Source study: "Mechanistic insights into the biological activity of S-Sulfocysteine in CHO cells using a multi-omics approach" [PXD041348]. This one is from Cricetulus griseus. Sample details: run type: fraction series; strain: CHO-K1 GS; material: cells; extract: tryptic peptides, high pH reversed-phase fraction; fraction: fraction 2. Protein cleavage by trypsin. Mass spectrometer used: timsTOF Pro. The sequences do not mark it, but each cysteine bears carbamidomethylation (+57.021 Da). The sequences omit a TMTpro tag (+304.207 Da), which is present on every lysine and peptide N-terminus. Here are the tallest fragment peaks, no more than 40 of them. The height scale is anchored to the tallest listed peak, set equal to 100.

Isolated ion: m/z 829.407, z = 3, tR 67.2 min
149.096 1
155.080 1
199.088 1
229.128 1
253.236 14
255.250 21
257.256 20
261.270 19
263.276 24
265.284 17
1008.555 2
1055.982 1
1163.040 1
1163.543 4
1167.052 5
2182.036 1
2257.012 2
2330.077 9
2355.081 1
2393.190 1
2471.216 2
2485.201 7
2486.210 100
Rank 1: AGPECLQCEEGCSKPR
ID confidence: 60%
Observed mass: 2485.199 Da
Marked peaks:
y6	1008.555
y15++	1055.982
p	2486.210